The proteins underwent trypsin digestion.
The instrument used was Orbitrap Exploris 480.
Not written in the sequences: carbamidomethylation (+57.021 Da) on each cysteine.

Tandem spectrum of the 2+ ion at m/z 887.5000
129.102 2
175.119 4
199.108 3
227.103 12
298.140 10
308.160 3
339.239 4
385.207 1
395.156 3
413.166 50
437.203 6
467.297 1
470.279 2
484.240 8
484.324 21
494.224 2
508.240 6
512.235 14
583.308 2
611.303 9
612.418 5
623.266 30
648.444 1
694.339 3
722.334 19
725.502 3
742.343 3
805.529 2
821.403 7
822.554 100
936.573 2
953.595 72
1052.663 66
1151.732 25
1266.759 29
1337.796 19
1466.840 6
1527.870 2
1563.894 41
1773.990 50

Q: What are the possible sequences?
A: [Gln->pyro-Glu]-QVPEADVVMPLKPVIR
Match probability: 99%

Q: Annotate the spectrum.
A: 175.119 [y(1)], 484.324 [y(4)], 612.418 [y(5)], 725.502 [y(6)], 822.554 [y(7)], 953.595 [y(8)], 1052.663 [y(9)], 1151.732 [y(10)], 1266.759 [y(11)], 1337.796 [y(12)], 1466.840 [y(13)], 1563.894 [y(14)], 308.160 [b(3)], 437.203 [b(4)], 508.240 [b(5)], 623.266 [b(6)], 722.334 [b(7)], 821.403 [b(8)], 467.297 [y(4)-17], 805.529 [y(7)-17], 936.573 [y(8)-17], 694.339 [a(7)], 1773.990 [prec], 199.108 [int PE-28], 227.103 [int PE], 298.140 [int PEA], 339.239 [int PLK], 385.207 [int ADVV], 413.166 [int PEAD], 470.279 [int MPLK], 512.235 [int PEADV], 611.303 [int PEADVV], 648.444 [int PLKPVI]